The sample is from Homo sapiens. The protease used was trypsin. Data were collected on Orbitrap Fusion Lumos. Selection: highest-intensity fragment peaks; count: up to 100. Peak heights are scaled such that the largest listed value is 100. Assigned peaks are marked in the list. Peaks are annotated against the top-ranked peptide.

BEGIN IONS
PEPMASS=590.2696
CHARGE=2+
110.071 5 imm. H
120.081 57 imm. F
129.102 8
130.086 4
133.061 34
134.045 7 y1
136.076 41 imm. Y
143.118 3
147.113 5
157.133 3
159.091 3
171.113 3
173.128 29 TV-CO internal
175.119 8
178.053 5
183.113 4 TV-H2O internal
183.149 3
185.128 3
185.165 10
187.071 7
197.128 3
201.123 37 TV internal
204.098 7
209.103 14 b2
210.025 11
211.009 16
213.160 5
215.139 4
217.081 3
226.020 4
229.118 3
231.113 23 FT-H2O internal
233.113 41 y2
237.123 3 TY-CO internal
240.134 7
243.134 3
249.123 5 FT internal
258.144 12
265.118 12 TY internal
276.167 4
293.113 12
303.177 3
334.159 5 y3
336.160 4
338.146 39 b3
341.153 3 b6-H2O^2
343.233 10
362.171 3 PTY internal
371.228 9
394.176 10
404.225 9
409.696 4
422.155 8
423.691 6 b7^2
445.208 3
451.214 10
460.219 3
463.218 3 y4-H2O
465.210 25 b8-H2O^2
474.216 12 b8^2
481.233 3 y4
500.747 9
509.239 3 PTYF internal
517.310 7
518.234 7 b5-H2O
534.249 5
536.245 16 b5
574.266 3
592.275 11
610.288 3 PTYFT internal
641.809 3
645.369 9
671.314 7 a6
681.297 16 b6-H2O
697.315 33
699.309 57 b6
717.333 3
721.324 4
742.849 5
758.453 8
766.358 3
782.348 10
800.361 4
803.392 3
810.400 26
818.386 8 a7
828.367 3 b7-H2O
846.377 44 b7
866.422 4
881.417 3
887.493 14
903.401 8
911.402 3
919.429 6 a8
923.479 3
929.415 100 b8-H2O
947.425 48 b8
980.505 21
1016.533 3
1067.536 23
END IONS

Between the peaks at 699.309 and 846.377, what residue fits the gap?
That is a gap of 147.068, so it matches phenylalanine (F) (residue mass 147.068).

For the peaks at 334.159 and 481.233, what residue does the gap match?
Difference 147.074, in line with phenylalanine (F) (residue mass 147.068).

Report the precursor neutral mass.
Computed: 1178.525 Da. Method: (m/z − 1.00728) × 2.

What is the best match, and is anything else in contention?
1) AHEPTYFTVD [99%]

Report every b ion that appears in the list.
b2, b3, b5, b6, b7 and b8.